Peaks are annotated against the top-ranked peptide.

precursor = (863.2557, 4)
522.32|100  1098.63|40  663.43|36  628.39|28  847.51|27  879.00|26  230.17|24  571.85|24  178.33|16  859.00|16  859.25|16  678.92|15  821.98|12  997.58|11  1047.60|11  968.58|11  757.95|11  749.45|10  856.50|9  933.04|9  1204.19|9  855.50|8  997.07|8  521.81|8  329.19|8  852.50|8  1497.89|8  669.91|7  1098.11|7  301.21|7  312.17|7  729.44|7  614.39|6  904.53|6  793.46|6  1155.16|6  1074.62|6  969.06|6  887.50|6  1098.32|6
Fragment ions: whole tag at 230.17, b1 at 301.21, y3-NH3 at 312.17, y3 at 329.19, b6(2+) at 522.32, b7(2+) at 571.85, b8(2+) at 628.39, y10(2+) at 663.43, b9-H2O(2+) at 669.91, b9(2+) at 678.92, b10(2+) at 729.44, y12(2+) at 749.45, b11(2+) at 757.95, b12(2+) at 793.46, b13(2+) at 821.98, y14(2+) at 847.51, y8 at 855.50, y8+i at 856.50, precursor-NH3(4+) at 859.00, precursor-NH3(4+)+i at 859.25, b14(2+) at 879.00, y15(2+) at 904.53, y16(2+) at 933.04, y9 at 968.58, y18(2+) at 997.07, y18(2+)+i at 997.58, y19(2+) at 1047.60, y20(2+) at 1098.11, y22(2+) at 1204.19, y12 at 1497.89
Best candidate: (+229.16)-AAQK(+229.16)ADVLTTGAGNPVGDK(+229.16)LNVITVGPR [99%]
Modified residues: a TMT 6/10/11-plex tag on the N-terminus, a TMT 6/10/11-plex tag on K4 and a TMT 6/10/11-plex tag on K19
Molecular formula: C143[13C]12H264N39[15N]3O45
Theoretical neutral mass: 3448.9974 Da
Precursor error: -1.1 ppm
Share of listed intensity explained: 82%
Cleavages seen: 15 of 27
Protein's organism: Homo sapiens
Observed mass: 3448.994 Da

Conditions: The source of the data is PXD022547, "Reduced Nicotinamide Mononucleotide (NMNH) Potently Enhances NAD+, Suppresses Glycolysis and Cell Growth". Sample from Homo sapiens. Sample details: material: cultured cells. Protease used: trypsin. Run on Orbitrap Fusion Lumos, fragmented with HCD.